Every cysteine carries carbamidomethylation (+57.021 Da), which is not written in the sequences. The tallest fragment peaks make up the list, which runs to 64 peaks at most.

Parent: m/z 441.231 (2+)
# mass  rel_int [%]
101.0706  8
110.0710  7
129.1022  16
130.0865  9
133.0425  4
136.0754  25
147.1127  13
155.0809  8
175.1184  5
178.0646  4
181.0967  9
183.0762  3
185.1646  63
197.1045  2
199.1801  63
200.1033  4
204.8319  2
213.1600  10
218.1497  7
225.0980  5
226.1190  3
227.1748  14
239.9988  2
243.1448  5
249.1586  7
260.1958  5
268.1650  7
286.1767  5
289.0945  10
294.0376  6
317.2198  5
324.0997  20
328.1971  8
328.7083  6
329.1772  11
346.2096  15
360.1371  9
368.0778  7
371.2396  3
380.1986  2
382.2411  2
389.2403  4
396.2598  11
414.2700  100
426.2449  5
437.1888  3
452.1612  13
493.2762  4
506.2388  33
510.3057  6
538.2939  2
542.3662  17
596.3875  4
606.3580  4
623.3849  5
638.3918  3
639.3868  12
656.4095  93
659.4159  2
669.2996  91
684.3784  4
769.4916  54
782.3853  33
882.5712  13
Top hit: VLYCQAK (99%)
Modified residues: only the fixed ones; Calculated mass: 880.4477 Da; Explained intensity: 37%; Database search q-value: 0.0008; Precursor neutral mass: 880.447 Da; Stretches of unproven order: none
Assignments: {"y(5)": 669.2996, "a(2)": 185.1646, "y(6)": 782.3853, "y(4)": 506.2388, "immonium Y": 136.0754, "y(1)-H2O": 129.1022, "y(3)": 346.2096, "y(1)": 147.1127, "int YCQ": 452.1612, "b(2)": 213.1600, "y(1)-NH3": 130.0865, "immonium Q": 101.0706, "y(3)-H2O": 328.1971, "y(2)": 218.1497, "immonium C(cam)": 133.0425}

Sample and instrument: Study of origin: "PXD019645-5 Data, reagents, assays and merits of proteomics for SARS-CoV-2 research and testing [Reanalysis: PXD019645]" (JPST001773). enzyme=trypsin. The data come from Orbitrap Fusion Lumos.